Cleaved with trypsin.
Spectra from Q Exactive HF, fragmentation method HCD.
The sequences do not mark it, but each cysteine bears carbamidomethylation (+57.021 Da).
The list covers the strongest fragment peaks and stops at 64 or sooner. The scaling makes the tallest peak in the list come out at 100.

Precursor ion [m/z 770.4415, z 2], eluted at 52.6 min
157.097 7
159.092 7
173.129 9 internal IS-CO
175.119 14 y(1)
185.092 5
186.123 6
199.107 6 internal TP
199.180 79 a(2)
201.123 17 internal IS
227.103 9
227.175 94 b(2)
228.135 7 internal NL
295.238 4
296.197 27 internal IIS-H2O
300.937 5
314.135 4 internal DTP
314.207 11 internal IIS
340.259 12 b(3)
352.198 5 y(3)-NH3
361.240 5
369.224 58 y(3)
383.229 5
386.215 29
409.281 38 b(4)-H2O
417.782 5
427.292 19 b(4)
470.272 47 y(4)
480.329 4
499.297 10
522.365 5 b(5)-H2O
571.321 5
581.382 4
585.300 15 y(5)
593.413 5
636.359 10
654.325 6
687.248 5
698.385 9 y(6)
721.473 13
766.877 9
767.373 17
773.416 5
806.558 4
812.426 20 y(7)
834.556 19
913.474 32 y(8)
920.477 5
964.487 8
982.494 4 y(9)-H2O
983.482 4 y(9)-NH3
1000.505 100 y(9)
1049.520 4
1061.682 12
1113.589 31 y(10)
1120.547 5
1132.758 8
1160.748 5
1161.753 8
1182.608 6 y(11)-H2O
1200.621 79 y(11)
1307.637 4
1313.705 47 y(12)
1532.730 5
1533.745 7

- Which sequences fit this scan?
  LIISLSTNLDTPPR
Est. probability: 0.99

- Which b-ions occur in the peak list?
  b2, b3 and b4.

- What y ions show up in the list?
  y1, y3, y4, y5, y6, y7, y8, y9, y10, y11 and y12.